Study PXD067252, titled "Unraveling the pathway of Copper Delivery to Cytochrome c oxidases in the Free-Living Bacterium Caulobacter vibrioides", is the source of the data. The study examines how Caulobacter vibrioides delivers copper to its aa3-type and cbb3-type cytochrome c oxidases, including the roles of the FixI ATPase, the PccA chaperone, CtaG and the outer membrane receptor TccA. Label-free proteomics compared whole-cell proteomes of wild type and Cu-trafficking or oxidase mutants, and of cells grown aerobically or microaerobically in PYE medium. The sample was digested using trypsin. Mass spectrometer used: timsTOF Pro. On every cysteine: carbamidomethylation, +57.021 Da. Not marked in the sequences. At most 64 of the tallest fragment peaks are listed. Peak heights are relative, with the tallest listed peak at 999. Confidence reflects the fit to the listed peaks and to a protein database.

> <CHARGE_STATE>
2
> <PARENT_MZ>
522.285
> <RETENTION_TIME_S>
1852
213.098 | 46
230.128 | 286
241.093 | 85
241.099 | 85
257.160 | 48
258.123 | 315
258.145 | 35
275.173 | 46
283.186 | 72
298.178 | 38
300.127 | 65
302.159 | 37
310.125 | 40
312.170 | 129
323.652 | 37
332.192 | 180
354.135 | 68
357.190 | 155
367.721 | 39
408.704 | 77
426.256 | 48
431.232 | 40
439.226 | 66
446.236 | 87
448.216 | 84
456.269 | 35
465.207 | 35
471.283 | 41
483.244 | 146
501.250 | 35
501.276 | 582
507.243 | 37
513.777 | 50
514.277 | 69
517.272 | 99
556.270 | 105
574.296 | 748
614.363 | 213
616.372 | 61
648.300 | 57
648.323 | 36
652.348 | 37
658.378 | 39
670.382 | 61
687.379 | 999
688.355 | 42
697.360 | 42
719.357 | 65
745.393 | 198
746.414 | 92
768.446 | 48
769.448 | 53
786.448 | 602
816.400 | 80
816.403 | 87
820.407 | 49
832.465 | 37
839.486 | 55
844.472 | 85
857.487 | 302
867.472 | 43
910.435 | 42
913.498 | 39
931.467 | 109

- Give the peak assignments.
  230.128 is a2+, 257.160 is y3-H2O+, 258.123 is b2+, 258.145 is y3-NH3+, 275.173 is y3+, 332.192 is y4+, 357.190 is b3+, 446.236 is y5+, 513.777 is precursor-NH3++, 517.272 is y6+, 574.296 is y7+, 687.379 is y8+, 786.448 is y9+, 857.487 is y10+

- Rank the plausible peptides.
  WAVLGANGAGK
Posterior probability: 0.99
Runners-up: none found

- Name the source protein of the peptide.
  Probable ATP-binding protein YbiT (CCNA_01050, A0A0H3C5C8), residues 353 to 363.